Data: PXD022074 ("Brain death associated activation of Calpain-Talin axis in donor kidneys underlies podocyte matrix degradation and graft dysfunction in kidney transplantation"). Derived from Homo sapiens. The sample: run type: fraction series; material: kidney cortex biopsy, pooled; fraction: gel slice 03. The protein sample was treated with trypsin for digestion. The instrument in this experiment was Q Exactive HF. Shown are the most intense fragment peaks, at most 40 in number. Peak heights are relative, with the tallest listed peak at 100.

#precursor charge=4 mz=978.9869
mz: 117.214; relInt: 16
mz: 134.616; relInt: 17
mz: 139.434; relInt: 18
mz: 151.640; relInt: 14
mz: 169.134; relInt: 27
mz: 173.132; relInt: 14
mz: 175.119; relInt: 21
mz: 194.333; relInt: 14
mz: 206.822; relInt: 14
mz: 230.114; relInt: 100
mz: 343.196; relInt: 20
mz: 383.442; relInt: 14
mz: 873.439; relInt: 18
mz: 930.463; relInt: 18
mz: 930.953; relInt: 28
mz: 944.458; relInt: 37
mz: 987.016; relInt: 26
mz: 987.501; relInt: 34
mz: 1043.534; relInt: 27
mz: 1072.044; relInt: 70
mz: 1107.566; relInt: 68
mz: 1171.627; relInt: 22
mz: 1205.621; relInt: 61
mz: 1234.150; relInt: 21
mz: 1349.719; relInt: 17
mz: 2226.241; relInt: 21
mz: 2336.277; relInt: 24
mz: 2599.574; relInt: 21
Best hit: TQLASWSDPTEETGPVAGILDTETLEKVSITEAMHR
Probability: 90%
PTMs: none; Monoisotopic mass: 3911.9099 Da; Mass error: +2.2 ppm; Share of listed intensity explained: 61%; Backbone bonds with an ion: 12 of 35; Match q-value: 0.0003; Protein match: Plectin (PLEC, Q15149); Residues: 4402-4437; Precursor neutral mass: 3911.918 Da; Order not shown by the fragments: T1-Q2, A4-T13, P15-V16, G18-I19, D21-E26, S29-H35
Explained peaks: y1 = 175.119; b2 = 230.114; b3 = 343.196; y16++ = 930.463; y8 = 944.458; y17++ = 987.016; y9 = 1043.534; y19++ = 1072.044; y20++ = 1107.566; y10 = 1171.627; y22++ = 1205.621; y23++ = 1234.150